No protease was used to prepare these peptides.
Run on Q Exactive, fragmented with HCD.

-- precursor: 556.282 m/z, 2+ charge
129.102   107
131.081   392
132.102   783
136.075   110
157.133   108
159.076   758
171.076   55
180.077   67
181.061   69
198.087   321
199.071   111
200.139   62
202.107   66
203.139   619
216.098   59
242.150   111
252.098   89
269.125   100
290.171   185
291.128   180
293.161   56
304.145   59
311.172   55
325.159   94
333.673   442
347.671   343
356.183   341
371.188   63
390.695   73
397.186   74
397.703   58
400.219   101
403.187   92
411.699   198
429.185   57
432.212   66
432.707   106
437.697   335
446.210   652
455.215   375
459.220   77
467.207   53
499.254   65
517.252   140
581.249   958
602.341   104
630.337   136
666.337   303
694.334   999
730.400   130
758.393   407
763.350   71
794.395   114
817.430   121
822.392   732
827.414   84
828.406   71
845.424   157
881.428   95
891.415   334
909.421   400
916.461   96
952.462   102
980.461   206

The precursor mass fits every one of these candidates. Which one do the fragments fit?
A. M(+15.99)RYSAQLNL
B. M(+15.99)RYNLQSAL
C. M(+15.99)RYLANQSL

M(+15.99)RYNLQSAL, option B. Series b and y, matched ions: 4 for A, 14 for B and 4 for C.

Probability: 99%
Identified fragments: {"132.102": "y1", "203.139": "y2", "290.171": "y3", "304.145": "b2", "467.207": "b3", "581.249": "b4", "291.128": "b4++", "694.334": "b5", "347.671": "b5++", "822.392": "b6", "411.699": "b6++", "909.421": "b7", "455.215": "b7++", "980.461": "b8", "400.219": "y4-H2O", "517.252": "b4-CH4SO", "630.337": "b5-CH4SO", "758.393": "b6-CH4SO", "403.187": "b6-NH3++", "845.424": "b7-CH4SO", "891.415": "b7-H2O", "446.210": "b7-H2O++", "916.461": "b8-CH4SO", "666.337": "a5", "794.395": "a6", "881.428": "a7", "952.462": "a8", "131.081": "int(SA-CO)", "159.076": "int(SA)", "198.087": "int(QS-H2O)", "216.098": "int(QS)", "242.150": "int(LQ)", "136.075": "Y immonium"}